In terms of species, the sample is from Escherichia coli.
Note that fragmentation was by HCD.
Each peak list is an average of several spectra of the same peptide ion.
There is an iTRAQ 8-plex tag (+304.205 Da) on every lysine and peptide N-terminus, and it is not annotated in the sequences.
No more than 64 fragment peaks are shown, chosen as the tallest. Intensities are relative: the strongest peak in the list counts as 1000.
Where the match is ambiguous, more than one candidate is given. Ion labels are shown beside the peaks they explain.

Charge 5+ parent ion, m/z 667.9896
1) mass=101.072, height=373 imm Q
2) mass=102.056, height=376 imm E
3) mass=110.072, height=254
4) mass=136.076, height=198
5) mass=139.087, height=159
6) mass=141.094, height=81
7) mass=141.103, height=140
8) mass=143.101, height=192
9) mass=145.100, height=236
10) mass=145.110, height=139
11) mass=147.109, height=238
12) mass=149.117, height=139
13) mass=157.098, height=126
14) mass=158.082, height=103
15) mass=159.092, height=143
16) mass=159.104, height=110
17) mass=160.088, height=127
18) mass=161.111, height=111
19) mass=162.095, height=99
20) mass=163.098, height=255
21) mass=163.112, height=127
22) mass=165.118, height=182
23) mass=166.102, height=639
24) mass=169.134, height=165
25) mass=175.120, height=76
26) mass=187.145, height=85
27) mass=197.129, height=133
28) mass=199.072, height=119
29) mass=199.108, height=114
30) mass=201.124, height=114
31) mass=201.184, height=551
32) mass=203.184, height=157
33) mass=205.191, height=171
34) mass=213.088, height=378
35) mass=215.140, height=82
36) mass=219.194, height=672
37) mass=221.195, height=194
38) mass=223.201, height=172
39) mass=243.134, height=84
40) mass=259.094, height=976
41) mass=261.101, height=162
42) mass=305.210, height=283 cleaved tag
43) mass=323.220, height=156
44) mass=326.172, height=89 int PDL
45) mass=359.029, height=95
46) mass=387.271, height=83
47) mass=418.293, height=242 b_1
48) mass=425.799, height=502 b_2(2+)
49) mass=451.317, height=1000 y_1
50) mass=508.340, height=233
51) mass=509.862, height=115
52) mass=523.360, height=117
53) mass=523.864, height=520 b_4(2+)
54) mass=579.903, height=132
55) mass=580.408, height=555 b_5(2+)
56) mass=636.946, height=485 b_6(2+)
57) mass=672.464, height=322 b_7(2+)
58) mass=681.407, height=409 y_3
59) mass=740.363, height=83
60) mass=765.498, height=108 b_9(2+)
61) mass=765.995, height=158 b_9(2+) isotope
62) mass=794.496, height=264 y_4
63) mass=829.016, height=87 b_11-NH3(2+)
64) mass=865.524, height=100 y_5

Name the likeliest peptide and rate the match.
* IKPVILAADGSEPDLSQQALTEK [very strong]

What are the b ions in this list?
b1, b2, b4, b5, b6, b7 and b9.

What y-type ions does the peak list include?
y1, y3, y4 and y5.

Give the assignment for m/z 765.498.
Assignment for m/z 765.498: b_9(2+), i.e. the first 9 residues (IKPVILAAD), charge 2+.